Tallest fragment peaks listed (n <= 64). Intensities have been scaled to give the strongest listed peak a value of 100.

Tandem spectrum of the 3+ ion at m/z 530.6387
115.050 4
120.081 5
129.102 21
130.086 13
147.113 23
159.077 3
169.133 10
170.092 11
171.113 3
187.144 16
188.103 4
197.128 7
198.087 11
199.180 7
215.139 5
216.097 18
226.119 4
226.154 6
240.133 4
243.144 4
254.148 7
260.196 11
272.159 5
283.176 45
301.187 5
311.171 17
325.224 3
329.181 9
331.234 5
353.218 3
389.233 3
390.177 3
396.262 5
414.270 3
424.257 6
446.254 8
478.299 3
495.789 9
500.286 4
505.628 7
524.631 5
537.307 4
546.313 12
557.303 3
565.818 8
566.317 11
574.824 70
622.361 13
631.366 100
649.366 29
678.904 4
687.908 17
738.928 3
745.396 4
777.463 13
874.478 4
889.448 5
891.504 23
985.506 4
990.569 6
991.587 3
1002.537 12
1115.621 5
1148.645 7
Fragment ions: b2+ = 115.050 | Imm-F = 120.081 | y1-H2O+ = 129.102 | y1-NH3+ = 130.086 | y1+ = 147.113 | internal GT = 159.077 | internal LG = 171.113 | internal TI-CO = 187.144 | a3+ = 188.103 | internal TI-H2O = 197.128 | b3-H2O+ = 198.087 | internal TI = 215.139 | b3+ = 216.097 | internal NK = 243.144 | internal GTI-H2O = 254.148 | y2+ = 260.196 | internal GTI = 272.159 | a4+ = 301.187 | b4-H2O+ = 311.171 | b4+ = 329.181 | y3+ = 331.234 | y7++ = 389.233 | internal GNFA = 390.177 | b5-H2O+ = 424.257 | y8++ = 446.254 | y4+ = 478.299 | y9++ = 495.789 | prec-H2O+++ = 524.631 | y10-H2O++ = 537.307 | y10++ = 546.313 | y11-H2O++ = 565.818 | y11++ = 574.824 | y12-H2O++ = 622.361 | y12++ = 631.366 | y6+ = 649.366 | y13-H2O++ = 678.904 | y13++ = 687.908 | y7+ = 777.463 | y8-NH3+ = 874.478 | y8+ = 891.504 | y9+ = 990.569 | y11+ = 1148.645
Candidates:
* GGTILGTVNKGNFAIK, probability 99%
Modifications: none
Calculated monoisotopic mass: 1588.8937 Da
Precursor error: +0.4 ppm
Matched intensity: 77%
Bonds covered: 13 of 15
Source protein: ATP-dependent 6-phosphofructokinase (pfkA, B2UL30)
Position in protein: 67-82
Species: Akkermansia muciniphila
Precursor neutral mass: 1588.894 Da
Stretches of unproven order: G11-N12

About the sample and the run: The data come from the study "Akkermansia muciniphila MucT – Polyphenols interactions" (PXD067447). Origin (species): Akkermansia muciniphila ATCC BAA-835. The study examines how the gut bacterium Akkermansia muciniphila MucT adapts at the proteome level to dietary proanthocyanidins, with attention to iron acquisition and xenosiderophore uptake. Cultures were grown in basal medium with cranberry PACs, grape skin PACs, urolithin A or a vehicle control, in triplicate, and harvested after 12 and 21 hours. Conditions of this sample: strain: MucT (ATCC BAA-835); material: cells; medium: basal medium; treatment: vehicle control; time: 21 h. Cleaved with trypsin. MS2 spectra: HCD, acquired on Orbitrap Exploris 480.